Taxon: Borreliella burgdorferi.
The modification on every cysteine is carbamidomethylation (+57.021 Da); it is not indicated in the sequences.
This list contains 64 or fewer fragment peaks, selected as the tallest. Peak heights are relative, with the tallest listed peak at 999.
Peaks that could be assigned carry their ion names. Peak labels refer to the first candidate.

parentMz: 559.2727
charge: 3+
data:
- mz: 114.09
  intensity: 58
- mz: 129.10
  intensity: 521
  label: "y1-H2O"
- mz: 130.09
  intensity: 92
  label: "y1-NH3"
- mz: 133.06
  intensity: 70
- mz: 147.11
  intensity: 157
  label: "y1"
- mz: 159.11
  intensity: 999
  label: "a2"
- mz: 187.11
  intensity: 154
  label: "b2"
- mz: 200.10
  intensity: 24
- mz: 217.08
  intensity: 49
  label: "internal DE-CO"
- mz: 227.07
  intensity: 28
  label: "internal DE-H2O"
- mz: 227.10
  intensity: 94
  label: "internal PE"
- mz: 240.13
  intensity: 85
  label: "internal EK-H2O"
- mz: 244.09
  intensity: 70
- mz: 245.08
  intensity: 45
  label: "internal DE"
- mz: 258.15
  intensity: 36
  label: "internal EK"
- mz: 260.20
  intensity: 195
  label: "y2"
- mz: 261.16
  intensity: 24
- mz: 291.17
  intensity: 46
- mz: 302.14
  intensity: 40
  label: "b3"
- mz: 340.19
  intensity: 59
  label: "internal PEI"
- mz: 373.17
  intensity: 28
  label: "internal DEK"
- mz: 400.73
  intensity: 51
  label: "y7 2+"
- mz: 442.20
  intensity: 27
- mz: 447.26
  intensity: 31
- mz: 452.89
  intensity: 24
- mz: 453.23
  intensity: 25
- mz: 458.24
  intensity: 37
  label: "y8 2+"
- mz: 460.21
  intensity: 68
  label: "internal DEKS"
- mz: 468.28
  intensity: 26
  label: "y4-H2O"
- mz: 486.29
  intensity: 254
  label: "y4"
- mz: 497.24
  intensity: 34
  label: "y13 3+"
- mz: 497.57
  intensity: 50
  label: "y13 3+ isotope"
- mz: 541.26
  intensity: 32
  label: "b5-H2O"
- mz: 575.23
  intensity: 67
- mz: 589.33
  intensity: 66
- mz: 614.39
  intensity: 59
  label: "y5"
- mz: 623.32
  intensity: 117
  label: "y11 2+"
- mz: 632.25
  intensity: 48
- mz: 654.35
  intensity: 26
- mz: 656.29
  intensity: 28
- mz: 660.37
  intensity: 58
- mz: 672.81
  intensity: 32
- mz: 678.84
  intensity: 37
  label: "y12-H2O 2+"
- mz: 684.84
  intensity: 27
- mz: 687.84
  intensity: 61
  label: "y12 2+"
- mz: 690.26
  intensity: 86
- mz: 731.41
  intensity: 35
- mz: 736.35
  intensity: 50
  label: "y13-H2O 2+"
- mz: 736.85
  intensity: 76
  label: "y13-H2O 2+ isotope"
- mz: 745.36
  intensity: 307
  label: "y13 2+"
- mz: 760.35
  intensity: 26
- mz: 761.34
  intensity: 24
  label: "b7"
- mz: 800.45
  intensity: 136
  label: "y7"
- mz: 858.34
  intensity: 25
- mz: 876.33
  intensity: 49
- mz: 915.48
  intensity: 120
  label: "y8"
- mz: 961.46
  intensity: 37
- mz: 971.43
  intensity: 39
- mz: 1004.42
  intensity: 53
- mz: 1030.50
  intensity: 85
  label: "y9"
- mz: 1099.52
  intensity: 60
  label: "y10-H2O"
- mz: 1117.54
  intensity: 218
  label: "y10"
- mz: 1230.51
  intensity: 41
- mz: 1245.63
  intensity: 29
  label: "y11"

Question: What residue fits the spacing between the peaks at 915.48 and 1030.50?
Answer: The interval measures 115.02 and matches aspartate (D), residue mass 115.03.

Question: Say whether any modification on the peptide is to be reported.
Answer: Yes. To be listed: deamidation on N8.

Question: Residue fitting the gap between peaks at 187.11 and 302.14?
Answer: Difference 115.03, in line with aspartate (D) (residue mass 115.03).

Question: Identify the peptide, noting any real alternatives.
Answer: SVDEKSDN(deam)GEKPEIK
Est. probability: 0.99